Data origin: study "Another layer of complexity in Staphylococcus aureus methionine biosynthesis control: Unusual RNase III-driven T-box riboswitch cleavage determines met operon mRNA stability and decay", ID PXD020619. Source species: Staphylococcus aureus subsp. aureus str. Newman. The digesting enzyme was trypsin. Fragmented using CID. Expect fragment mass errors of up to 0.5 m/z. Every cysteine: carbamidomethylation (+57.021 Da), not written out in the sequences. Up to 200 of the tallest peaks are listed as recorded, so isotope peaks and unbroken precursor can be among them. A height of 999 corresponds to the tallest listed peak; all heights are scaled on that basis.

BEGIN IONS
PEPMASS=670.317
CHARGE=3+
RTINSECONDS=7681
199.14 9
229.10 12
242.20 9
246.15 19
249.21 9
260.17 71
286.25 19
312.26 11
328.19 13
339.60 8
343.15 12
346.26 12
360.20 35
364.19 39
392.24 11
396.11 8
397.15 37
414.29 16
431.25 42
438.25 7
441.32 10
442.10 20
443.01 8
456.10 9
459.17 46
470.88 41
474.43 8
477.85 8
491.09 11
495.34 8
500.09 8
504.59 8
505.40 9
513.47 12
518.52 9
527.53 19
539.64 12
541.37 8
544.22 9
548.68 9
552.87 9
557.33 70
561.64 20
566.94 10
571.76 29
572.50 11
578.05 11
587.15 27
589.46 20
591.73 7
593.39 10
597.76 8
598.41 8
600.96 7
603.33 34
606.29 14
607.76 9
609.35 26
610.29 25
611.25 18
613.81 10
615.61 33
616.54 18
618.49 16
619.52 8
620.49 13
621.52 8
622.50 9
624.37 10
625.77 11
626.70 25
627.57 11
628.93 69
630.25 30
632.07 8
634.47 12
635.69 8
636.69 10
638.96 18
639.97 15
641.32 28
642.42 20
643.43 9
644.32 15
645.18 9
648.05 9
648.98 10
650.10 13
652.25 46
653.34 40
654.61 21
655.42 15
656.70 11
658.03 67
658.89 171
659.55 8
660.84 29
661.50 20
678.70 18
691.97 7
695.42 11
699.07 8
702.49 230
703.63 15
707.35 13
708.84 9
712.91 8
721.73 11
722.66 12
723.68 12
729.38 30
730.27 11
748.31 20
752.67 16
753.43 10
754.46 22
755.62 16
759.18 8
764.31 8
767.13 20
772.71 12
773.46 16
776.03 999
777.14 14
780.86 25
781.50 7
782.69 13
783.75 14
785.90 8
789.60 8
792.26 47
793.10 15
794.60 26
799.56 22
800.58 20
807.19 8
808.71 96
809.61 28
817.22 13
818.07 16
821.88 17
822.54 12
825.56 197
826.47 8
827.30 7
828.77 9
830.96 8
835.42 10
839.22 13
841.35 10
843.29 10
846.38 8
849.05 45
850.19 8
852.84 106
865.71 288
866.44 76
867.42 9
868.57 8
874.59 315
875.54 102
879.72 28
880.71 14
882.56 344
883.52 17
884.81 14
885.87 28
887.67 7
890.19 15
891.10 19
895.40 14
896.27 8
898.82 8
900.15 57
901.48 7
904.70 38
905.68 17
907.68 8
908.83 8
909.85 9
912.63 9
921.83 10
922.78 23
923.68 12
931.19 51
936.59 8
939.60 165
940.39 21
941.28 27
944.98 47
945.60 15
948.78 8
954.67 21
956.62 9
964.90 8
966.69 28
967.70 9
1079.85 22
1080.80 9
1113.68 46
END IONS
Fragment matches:
y9++ 571.76
y10++ +N 628.93
y11++ +F 702.49
y12++ +F 776.03
y13++ +V 825.56
y14++ +N 882.56
y15++ +N 939.60
b3 +MNN 360.20
b4 +V 459.17
Peptide call: MNNVFFNSDFDSIFRR [0.99]
PTMs: none | Chemical formula: C90H129N25O26S | Theoretical neutral mass: 2007.9261 Da | Share of listed intensity explained: 33% | From protein: ATP-dependent Clp protease ATP-binding subunit ClpL (CNH36_14295, A0AAU8WUR7) | Protein's organism: Staphylococcus aureus | Stretches of unproven order: S8-R16